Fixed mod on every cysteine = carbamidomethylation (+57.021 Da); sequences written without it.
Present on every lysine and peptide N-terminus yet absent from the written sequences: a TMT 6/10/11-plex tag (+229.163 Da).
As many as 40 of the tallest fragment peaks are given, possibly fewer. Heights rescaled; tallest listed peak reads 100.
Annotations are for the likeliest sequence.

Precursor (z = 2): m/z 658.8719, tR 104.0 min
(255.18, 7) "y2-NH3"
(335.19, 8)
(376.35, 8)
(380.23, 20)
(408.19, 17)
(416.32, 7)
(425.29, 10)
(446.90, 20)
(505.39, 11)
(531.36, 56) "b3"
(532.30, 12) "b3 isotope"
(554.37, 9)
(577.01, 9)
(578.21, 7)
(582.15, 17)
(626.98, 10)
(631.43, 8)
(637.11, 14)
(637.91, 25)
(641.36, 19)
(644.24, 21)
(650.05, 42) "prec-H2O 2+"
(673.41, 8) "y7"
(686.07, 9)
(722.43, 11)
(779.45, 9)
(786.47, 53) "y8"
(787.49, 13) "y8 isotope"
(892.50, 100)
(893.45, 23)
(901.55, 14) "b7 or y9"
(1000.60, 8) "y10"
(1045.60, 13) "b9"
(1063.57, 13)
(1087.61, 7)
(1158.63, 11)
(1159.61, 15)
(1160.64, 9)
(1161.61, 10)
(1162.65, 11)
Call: SVDISLGGSPR
Certainty: 0.99
Mods: only the fixed ones
Molecular formula: C53[13C]4H98N15[15N]O19
Theoretical neutral mass: 1315.7299 Da
Precursor mass error: -0.5 ppm
Share of listed intensity explained: 32%
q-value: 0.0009
Taxon: Mus musculus
Precursor neutral mass: 1315.729 Da
Residues whose order the peaks leave open: V2-D3, S5-S9, P10-R11

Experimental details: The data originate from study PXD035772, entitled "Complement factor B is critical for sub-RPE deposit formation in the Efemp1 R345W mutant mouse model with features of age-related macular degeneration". The sample under study is from Mus musculus. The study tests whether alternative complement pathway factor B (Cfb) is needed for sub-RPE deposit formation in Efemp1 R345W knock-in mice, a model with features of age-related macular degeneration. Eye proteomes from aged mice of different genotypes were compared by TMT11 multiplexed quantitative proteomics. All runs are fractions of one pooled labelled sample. Digestion was done with trypsin. How were the spectra acquired? On Orbitrap Fusion Lumos, using CID. Fragment tolerance: 0.5 m/z.